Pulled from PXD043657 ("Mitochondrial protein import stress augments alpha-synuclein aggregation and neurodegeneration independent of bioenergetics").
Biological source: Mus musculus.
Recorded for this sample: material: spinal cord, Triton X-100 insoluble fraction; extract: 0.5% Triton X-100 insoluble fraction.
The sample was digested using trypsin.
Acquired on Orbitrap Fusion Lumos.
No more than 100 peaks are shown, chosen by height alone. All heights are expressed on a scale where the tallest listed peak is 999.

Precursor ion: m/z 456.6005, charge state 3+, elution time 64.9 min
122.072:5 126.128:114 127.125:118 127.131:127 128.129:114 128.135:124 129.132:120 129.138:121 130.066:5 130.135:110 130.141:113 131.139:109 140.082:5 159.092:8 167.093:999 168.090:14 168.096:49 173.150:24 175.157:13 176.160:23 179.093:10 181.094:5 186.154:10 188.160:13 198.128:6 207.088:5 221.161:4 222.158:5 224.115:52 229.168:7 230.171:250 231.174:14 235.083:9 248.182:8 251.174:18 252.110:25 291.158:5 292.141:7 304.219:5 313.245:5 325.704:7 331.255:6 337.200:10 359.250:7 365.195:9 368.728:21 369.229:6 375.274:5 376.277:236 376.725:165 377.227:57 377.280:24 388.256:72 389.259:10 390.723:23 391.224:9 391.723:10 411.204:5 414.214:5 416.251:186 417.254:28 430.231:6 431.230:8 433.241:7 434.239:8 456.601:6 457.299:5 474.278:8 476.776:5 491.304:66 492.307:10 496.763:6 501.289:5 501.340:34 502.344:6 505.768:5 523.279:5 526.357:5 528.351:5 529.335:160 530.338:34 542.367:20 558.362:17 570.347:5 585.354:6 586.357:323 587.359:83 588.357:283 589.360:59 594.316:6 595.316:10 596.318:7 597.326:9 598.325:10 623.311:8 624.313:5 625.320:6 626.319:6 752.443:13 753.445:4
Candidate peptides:
1. (tmt)-WLGH(cam)PDK(tmt) - 0.90
Mass error: +2.4 ppm | Bond coverage: 6 of 6 | Protein's organism: Mus musculus | Observed mass: 1366.780 Da | Residues whose order the peaks leave open: none
Matched peaks: 376.28 y1, 491.30 y2, 588.36 y3, 476.78 y6++, 416.25 b1, 529.34 b2, 586.36 b3, 390.72 b4++, 496.76 b6++, 359.25 y1-NH3, 474.28 y2-NH3, 570.35 y3-H2O, 388.26 a1, 501.34 a2, 558.36 a3, 456.60 prec+++, 224.12 int. GH(cam)-CO, 252.11 int. GH(cam), 292.14 int. H(cam)P, 365.20 int. LGH(cam), 159.09 imm W, 230.17 whole tag, 126.13 reporter, 127.13 reporter, 127.13 reporter, 128.13 reporter, 128.14 reporter, 129.13 reporter, 129.14 reporter, 130.14 reporter, 130.14 reporter, 131.14 reporter, 231.17 whole tag isotope, 377.28 y1 isotope, 389.26 a1 isotope, 391.22 b4++ isotope, 417.25 b1 isotope, 492.31 y2 isotope, 502.34 a2 isotope, 530.34 b2 isotope, 587.36 b3 isotope, 589.36 y3 isotope